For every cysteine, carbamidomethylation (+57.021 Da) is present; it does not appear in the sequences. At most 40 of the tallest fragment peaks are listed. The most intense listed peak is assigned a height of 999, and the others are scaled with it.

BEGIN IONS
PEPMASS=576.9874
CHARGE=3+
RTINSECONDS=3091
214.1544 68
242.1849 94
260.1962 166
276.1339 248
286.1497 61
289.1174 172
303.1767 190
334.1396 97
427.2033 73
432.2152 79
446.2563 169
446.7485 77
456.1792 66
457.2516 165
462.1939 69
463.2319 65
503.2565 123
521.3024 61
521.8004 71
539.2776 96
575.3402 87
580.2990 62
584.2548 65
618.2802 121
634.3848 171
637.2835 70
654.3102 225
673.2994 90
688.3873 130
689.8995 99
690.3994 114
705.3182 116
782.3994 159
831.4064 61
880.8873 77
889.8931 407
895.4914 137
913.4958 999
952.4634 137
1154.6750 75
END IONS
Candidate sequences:
- DAFQILKPQLEADLK (prob. 99%)
Mass error: -3.1 ppm; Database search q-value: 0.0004; Residues the ladder does not order: D1-F3, P8-Q9, L10-E11, A12-D13, L14-K15
Fragment annotation: y2 (260.20), y4 (446.26), y6 (688.39), y8 (913.50), y8++ (457.25), y9++ (521.30), y11++ (634.38), b3 (334.14), b4 (462.19), y2-H2O (242.18), y12-NH3++ (689.90), b8-H2O (895.49), internal FQ (276.13), internal PQLEA (539.28), internal PQLEAD (654.31), y9++ isotope (521.80), y12-NH3++ isotope (690.40)

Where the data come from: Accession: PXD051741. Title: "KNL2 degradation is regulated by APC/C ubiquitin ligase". Taxonomy: Arabidopsis thaliana. Experimental condition: extract: IgG bead affinity purification, in-gel tryptic digest. Proteins were proteolysed with trypsin. What were the spectra measured on? maXis.